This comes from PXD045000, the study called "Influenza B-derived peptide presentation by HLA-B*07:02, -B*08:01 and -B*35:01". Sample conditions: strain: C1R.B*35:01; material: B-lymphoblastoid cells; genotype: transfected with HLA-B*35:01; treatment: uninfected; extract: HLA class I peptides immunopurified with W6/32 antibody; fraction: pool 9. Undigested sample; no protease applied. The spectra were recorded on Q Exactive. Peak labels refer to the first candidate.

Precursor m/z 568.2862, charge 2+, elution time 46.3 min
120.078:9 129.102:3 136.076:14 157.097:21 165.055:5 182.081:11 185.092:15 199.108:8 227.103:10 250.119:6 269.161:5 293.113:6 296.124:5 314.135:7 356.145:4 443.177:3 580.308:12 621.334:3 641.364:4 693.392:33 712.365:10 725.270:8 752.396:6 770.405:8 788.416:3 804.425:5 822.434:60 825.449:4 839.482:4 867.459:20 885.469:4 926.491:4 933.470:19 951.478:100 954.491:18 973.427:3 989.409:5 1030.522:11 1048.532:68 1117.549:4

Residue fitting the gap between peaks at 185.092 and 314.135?
Gap: 129.043 | Match: glutamate (E) | Residue mass: 129.043

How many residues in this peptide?
It contains 9 residues.

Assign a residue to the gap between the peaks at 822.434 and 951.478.
For a gap of 129.044, the match is glutamate (E), with residue mass 129.043.

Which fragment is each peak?
136.076 is imm(Y); 157.097 is a2; 182.081 is y1; 185.092 is b2; 199.108 is int PE-28; 227.103 is int PE; 293.113 is y2-18; 296.124 is b3-18; 314.135 is b3; 356.145 is int PEE; 443.177 is b4; 580.308 is y4; 693.392 is y5; 712.365 is b6; 804.425 is y6-18; 822.434 is y6; 825.449 is b7; 926.491 is a8; 933.470 is y7-18; 951.478 is y7; 954.491 is b8; 1030.522 is y8-18; 1048.532 is y8

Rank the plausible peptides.
SPEELRLEY (99%)

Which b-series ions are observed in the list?
b2, b3, b4, b6, b7 and b8.

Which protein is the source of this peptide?
Nucleoporin NUP42 (NUP42, O15504), residues 154 to 162.

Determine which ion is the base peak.
m/z 951.478 is assigned as y7, that is, the last 7 residues (EELRLEY), charge 1+.